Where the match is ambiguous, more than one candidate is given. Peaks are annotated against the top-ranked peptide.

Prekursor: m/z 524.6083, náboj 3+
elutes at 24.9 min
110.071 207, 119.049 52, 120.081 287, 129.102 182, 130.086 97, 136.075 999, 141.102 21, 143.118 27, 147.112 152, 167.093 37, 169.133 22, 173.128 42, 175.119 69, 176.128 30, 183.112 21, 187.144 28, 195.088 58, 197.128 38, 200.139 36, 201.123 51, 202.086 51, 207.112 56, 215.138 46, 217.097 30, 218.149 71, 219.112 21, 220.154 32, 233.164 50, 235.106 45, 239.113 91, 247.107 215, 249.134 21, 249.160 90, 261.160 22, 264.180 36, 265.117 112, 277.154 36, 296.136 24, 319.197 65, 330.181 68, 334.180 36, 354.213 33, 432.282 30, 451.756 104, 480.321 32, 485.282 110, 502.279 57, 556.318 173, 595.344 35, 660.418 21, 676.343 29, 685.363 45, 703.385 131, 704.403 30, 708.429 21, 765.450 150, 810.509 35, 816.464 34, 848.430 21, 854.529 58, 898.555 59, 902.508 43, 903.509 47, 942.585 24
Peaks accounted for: 147.112 -> y1 +K | 218.149 -> y2 +A | 319.197 -> y3 +T | 432.282 -> y4 +L | 595.344 -> y5 +Y | 708.429 -> y6 +L | 765.450 -> y7 +G | 902.508 -> y8 +H | 451.756 -> y8^2+ | 502.279 -> y9^2+ +T | 129.102 -> y1-18 | 130.086 -> y1-17 | 200.139 -> y2-18 | 201.123 -> y2-17 | 265.117 -> a2 | 167.093 -> int(HG-28) | 187.144 -> int(LT-28) | 195.088 -> int(HG) | 197.128 -> int(LT-18) | 215.138 -> int(LT) | 239.113 -> int(TH) | 249.160 -> int(YL-28) | 277.154 -> int(YL) | 296.136 -> int(THG) | 110.071 -> H immonium | 136.075 -> Y immonium | 903.509 -> y8 isotope
Call: EYYLTHGLYLTAK - almost certain
Monoisotopic mass: 1570.8031 Da
Error: -0.0 ppm
Cleavages seen: 9 of 12
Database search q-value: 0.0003
Order taken from the database: E1-L4

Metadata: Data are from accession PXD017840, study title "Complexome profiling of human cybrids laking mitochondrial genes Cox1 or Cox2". Biological source: Homo sapiens. Conditions of this sample: run type: fraction series; strain: 143B osteosarcoma-derived cybrid; genotype: lacking mitochondrial MT-CO2 (Cox2); extract: blue-native gel slice, in-gel tryptic digest; fraction: 32. Digest: trypsin. Acquired on Q Exactive with HCD.